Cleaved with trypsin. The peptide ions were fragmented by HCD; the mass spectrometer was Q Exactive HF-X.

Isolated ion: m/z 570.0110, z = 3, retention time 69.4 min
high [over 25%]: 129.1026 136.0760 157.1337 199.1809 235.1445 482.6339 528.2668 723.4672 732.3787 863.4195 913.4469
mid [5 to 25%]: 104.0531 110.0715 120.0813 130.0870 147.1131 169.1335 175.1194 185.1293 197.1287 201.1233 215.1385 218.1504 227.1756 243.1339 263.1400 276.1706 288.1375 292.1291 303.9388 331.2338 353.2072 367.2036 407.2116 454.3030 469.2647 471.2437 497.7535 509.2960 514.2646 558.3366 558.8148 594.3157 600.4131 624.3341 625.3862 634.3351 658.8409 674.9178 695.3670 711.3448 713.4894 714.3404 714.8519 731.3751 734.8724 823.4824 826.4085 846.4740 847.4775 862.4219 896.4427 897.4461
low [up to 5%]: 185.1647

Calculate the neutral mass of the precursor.
Neutral mass = 3 × (m/z − 1.00728) = 1707.011 Da.

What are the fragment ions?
{"110.07": "imm H", "129.10": "y1-H2O", "130.09": "y1-NH3", "136.08": "imm Y", "147.11": "y1", "201.12": "y2-NH3", "218.15": "y2", "235.14": "a2", "263.14": "b2", "331.23": "y3", "482.63": "y14+++", "600.41": "y6", "625.39": "y12++", "634.34": "int(PVKGDH)", "674.92": "y13++", "713.49": "y7"}

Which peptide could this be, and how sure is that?
  YVPVKGDHVIGIVIAK (high)